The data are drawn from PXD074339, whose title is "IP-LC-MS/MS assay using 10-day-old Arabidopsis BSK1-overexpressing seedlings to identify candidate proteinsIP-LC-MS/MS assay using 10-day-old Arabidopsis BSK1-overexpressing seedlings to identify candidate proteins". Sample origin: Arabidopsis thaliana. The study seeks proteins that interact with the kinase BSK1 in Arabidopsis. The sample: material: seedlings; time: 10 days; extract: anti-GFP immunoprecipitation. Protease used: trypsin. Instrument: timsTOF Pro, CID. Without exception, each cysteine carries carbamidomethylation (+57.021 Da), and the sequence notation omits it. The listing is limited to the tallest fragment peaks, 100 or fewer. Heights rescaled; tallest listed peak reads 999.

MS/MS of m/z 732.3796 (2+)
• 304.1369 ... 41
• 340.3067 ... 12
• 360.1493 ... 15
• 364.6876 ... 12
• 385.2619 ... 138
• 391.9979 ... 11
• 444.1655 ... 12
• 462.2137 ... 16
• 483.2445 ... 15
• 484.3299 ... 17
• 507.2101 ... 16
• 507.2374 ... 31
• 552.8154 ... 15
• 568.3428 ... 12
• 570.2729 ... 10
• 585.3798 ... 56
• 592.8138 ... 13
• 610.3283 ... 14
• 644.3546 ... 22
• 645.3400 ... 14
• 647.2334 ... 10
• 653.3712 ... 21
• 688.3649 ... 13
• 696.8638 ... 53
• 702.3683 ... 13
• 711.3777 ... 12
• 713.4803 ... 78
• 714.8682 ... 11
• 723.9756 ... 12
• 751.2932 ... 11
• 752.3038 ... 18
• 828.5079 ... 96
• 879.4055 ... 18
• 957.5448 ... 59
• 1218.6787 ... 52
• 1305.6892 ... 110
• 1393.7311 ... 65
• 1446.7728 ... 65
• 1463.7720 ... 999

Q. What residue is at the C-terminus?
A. R, that is, arginine.

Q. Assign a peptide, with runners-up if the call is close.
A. ASSNFEDKTVPLR
Match confidence: very strong
Next best: -

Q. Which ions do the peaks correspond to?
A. b4 360.1493 | y3 385.2619 | y4 484.3299 | b5 507.2101 | y9(2+) 552.8154 | y5-17 568.3428 | y5 585.3798 | y11-18(2+) 644.3546 | b12(2+) 645.3400 | y12-17(2+) 688.3649 | y12(2+) 696.8638 | y6 713.4803 | b7 751.2932 | y7 828.5079 | b8 879.4055 | y8 957.5448 | y10 1218.6787 | y11 1305.6892 | precursor 1463.7720

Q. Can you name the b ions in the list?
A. b4, b5, b7, b8 and b12.

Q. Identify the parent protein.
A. Lipoamide acyltransferase component of branched-chain alpha-keto acid dehydrogenase complex, mitochondrial (BCE2, Q9M7Z1), residues 246 to 258 (not unique: other genes encoding it, 2).